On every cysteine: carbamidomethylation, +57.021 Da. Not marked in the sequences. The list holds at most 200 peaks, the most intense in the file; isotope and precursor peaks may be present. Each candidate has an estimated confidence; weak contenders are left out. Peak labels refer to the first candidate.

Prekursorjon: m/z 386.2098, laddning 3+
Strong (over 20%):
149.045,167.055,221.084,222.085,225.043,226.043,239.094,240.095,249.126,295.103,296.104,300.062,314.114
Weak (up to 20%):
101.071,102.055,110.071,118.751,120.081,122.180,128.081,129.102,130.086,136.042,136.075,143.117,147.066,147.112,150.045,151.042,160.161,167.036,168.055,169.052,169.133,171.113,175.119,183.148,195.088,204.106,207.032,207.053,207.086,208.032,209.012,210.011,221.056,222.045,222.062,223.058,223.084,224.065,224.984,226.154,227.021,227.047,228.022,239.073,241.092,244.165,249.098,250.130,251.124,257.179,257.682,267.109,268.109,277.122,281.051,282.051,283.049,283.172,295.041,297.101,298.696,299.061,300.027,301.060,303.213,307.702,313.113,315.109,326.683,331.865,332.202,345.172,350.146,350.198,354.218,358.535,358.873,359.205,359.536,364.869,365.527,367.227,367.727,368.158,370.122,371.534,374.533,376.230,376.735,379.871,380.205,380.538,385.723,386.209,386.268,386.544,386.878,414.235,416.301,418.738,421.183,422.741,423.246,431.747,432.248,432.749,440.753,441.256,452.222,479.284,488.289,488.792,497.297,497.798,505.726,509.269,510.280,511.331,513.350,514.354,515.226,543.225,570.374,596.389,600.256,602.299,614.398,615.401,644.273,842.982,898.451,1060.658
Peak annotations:
- 249.126: a2
- 386.209: prec^3
- 513.350: y4
- 431.747: y7-18^2
- 440.753: y7^2
- 386.544: prec^3 M+1
- 614.398: y5
- 432.248: y7-18^2 M+1
- 376.230: y6^2
- 367.227: y6-18^2
- 175.119: y1
- 110.071: H immonium
- 441.256: y7^2 M+1
- 250.130: a2 M+1
- 303.213: y2
- 380.205: prec-18^3
- 257.179: y4^2
- 514.354: y4 M+1
- 136.042: a1
- 497.297: y8^2
- 386.878: prec^3 M+2
- 416.301: y3
- 307.702: y5^2
- 331.865: y8^3
- 277.122: b2
- 488.289: y8-18^2
- 380.538: prec-18^3 M+1
- 367.727: y6-18^2 M+1
- 644.273: b5
- 102.055: E immonium
- 615.401: y5 M+1
- 497.798: y8^2 M+1
- 543.225: b4
- 376.735: y6^2 M+1
- 298.696: y5-18^2
- 488.792: y8-18^2 M+1
- 257.682: y4^2 M+1
- 596.389: y5-18
- 515.226: a4
- 332.202: y8^3 M+1
- 432.749: y7-18^2 M+2
Top hit: M(diox)LEHTPIKR
ID confidence: low, 40%
Other possibilities: other [low, 60%]
Precursor neutral mass: 1155.608 Da

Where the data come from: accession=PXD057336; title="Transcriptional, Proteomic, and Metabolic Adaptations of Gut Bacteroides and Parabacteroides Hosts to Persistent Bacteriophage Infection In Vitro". The proteins had been digested by trypsin. Acquired on Orbitrap Exploris 480 with HCD.